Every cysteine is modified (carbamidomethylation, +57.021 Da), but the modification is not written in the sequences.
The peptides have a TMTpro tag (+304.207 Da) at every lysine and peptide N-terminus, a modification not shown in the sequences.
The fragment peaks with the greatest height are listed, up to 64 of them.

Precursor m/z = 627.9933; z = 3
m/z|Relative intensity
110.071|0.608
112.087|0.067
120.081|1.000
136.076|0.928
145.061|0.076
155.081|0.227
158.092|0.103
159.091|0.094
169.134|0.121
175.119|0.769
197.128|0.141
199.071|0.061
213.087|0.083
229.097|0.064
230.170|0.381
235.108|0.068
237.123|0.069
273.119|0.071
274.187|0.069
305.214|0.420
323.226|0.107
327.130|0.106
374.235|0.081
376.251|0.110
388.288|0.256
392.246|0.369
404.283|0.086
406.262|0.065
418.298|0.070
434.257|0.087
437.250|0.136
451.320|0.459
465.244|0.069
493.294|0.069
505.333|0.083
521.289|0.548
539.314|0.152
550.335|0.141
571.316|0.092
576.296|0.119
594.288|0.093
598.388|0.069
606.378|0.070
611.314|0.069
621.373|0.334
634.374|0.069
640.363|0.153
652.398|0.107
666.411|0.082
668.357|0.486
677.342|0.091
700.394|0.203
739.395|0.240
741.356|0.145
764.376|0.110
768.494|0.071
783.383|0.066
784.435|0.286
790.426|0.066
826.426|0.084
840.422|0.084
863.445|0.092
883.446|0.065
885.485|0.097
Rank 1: SEFASGNTYALYVR (prob. 0.99)
Bond coverage: 13 of 13
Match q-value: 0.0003
Protein: Cullin-7 (CUL7, Q14999)
Position in protein: 361-374
Neutral mass: 1880.958 Da
Residues whose order the peaks leave open: none
Marked peaks: imm R-NH3 112.087, imm F 120.081, imm Y 136.076, int. SG 145.061, y1-NH3 158.092, y1 175.119, int. YA 235.108, int. GNT 273.119, y2 274.187, tag ion 305.214, b1 392.246, y3 437.250, a2 493.294, b2 521.289, y4 550.335, y5 621.373, a3 640.363, b3 668.357, b4 739.395, y6 784.435, b5 826.426, b6 883.446, y7 885.485

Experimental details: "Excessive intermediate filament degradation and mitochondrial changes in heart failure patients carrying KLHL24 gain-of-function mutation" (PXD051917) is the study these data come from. Biological source: Homo sapiens. Digested with trypsin. Fragmentation was carried out by HCD, with Orbitrap Exploris 480 as the instrument.